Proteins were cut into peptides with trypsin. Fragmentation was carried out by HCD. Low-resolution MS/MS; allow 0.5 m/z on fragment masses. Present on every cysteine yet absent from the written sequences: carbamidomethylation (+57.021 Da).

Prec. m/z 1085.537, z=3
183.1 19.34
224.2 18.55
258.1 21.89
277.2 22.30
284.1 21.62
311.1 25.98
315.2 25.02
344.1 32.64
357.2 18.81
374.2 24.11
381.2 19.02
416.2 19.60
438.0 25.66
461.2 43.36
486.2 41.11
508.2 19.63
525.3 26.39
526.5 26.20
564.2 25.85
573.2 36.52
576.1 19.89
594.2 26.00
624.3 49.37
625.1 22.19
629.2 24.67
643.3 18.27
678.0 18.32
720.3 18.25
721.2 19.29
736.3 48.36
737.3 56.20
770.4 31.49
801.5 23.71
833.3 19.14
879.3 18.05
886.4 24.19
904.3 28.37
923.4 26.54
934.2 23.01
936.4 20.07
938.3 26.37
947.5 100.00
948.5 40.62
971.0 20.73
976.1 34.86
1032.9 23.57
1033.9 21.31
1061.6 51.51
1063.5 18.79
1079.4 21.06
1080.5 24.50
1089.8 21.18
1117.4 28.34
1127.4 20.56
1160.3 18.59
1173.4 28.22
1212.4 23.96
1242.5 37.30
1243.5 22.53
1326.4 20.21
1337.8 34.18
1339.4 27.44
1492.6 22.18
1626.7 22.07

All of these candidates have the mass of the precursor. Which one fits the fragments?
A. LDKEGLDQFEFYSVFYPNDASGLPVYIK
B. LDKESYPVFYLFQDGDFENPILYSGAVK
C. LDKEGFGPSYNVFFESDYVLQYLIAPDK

Best fit: B
Looking at matched b and y ions, we get 4 for A, 16 for B and 5 for C.

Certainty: high
Peak identities: 374.2 -> y4+, 461.2 -> y5+, 624.3 -> y6+, 737.3 -> y7+, 947.5 -> y9+, 1061.6 -> y10+, 1337.8 -> y12+, 357.2 -> b3+, 486.2 -> b4+, 573.2 -> b5+, 736.3 -> b6+, 833.3 -> b7+, 1242.5 -> b10+, 1032.9 -> b17++, 720.3 -> y7-NH3+, 625.1 -> y6+ M+1, 948.5 -> y9+ M+1, 1243.5 -> b10+ M+1